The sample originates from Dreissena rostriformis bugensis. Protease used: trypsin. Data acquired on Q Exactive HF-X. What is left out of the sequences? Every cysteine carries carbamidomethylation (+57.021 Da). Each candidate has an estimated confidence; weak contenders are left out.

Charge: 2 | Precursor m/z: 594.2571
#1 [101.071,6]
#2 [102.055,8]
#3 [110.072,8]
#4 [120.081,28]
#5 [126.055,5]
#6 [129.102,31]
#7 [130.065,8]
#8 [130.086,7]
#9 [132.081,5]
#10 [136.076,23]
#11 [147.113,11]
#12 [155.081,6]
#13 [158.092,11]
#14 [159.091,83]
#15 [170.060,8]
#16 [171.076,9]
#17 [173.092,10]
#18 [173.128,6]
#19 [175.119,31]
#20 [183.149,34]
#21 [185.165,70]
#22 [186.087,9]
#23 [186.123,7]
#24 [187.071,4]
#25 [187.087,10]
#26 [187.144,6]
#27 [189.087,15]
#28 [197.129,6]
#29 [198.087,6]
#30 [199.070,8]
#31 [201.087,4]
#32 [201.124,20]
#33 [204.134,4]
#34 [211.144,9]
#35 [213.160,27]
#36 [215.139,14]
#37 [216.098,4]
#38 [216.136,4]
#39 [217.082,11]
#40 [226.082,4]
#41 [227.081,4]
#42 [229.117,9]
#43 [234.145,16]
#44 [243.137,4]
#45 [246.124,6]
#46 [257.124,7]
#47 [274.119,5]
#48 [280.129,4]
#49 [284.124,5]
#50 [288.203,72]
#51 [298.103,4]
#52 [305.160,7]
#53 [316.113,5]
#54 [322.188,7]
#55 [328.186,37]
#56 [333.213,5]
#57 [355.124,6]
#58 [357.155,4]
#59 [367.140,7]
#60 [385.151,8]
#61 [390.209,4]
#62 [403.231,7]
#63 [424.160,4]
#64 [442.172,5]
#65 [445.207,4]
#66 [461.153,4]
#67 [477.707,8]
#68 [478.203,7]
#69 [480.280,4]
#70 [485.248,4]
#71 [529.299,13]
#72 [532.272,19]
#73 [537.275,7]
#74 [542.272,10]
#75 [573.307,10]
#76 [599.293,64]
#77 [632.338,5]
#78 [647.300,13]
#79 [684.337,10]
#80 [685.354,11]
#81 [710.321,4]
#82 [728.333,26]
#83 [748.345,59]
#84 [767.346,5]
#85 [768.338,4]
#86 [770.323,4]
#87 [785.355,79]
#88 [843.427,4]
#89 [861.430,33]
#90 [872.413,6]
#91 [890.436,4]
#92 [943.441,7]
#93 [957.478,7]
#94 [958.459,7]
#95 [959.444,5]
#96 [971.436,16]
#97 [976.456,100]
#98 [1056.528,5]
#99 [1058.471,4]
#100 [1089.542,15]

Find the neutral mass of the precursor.
Take the m/z, subtract 1.00728, multiply what remains by 2, and you get 1186.500 Da.

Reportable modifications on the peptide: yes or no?
No modifications to list.

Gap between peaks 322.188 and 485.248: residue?
Gap: 163.060 | Match: tyrosine (Y) | Residue mass: 163.063

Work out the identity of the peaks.
175.119	y1 +R
322.188	y2 +F
485.248	y3 +Y
542.272	y4 +G
599.293	y5 +G
728.333	y6 +E
785.355	y7 +G
971.436	y8 +W
1058.471	y9 +S
217.082	b2 +ES
158.092	y1-NH3
305.160	y2-NH3
710.321	y6-H2O
767.346	y7-H2O
768.338	y7-NH3
477.707	y8-NH3++
199.070	b2-H2O
385.151	b3-H2O
442.172	b4-H2O
102.055	a1
189.087	a2
120.081	imm(F)
136.076	imm(Y)
159.091	imm(W)

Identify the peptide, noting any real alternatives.
1. ESWGEGGYFR 0.99

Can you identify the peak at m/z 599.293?
It is y5 at m/z 599.293: the last 5 residues (GGYFR), charge 1+.

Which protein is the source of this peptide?
Dipeptidyl peptidase 1 (DPMN_120443, A0A9D4JS42, Dreissena polymorpha), residues 436 to 445; it is shared, with other genes numbering 1.